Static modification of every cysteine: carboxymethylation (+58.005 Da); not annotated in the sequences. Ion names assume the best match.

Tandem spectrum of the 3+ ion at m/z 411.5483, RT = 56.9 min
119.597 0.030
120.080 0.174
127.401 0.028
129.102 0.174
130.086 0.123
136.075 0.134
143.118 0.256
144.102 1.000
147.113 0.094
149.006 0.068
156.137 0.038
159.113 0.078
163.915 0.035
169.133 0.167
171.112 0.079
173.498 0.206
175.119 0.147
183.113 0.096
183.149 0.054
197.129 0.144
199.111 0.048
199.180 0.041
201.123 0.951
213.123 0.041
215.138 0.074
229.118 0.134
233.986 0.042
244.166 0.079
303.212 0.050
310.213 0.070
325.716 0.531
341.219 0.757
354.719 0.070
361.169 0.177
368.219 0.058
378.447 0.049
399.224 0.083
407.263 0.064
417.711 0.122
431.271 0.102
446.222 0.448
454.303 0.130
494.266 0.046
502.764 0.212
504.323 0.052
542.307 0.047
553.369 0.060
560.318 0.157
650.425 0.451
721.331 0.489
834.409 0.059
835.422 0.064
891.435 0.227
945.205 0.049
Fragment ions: y1 +R = 175.119 | y2 +K = 303.212 | y3 +Q = 431.271 | y4 +E = 560.318 | y5 +C = 721.331 | y5(2+) = 361.169 | y6 +L = 834.409 | y6(2+) = 417.711 | y7 +G = 891.435 | y7(2+) = 446.222 | y8(2+) +L = 502.764 | b2 +DL = 229.118 | b4 +LG = 399.224 | y4-H2O = 542.307 | a2 = 201.123
Leading candidate: DLLGLCEQKR
Estimated probability: 0.99
Next best: none close
Modifications: only the fixed ones; Molecular formula: C51H89N15O18S; Mass error: -0.0 ppm; Matched intensity: 37%; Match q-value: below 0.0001

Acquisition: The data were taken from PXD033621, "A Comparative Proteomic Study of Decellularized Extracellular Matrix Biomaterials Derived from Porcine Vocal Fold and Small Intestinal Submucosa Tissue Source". Taxonomy: Sus scrofa. Recorded for this sample: material: vocal fold; treatment: decellularized. Enzyme used for proteolysis: trypsin. Recorded on Orbitrap Fusion.